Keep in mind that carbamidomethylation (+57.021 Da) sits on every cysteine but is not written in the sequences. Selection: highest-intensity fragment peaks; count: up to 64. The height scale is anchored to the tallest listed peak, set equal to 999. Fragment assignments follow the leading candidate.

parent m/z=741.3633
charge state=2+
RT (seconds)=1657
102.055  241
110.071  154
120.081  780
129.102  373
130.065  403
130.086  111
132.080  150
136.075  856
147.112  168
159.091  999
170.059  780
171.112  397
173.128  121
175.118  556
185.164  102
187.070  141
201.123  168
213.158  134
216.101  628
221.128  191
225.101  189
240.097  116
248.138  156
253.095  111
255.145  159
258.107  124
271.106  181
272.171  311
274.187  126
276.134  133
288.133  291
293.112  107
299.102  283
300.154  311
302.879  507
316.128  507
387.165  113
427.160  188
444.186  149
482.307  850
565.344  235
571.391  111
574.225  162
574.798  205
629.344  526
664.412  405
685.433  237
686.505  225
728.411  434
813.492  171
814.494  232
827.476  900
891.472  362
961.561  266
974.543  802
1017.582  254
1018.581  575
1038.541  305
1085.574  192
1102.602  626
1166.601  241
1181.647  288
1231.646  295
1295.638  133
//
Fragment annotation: 175.118 is y1; 272.171 is y2; 482.307 is y4; 629.344 is y5; 728.411 is y6; 891.472 is y7; 1038.541 is y8; 1166.601 is y9; 1295.638 is y10; 316.128 is b2; 444.186 is b3; 255.145 is y2-17; 565.344 is y5-64; 664.412 is y6-64; 827.476 is y7-64; 974.543 is y8-64; 1102.602 is y9-64; 1231.646 is y10-64; 427.160 is b3-17; 574.225 is b4-17; 288.133 is a2; 102.055 is immonium E; 120.081 is immonium F; 136.075 is immonium Y; 159.091 is immonium W
Peptide: WEQFYVM[Oxidation]PLPR
Confidence: 99%
Mods: oxidation on M7; Elemental formula: C71H100N16O17S; Precursor mass error: -3.5 ppm; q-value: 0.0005; From protein: Titin (Ttn, A2ASS6); Protein's organism: Mus musculus; Order taken from the database: P8-L9
Likely co-fragmented peptide: LGEYGFQNAILVR (2+), giving 171.112 is b2; 274.187 is y2; 300.154 is b3; 571.391 is y5; 685.433 is y6; 813.492 is y7; 1017.582 is y9

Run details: Sample origin: Mus musculus. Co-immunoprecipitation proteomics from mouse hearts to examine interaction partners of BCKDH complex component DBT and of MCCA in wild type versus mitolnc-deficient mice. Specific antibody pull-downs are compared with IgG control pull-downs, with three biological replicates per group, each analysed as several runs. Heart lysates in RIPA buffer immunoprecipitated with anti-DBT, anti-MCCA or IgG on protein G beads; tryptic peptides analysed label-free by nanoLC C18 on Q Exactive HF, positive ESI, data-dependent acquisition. Sample conditions: genotype: wild type; treatment: anti-MCCA antibody pull-down. Protease for the digest: trypsin. Precursors were fragmented using HCD.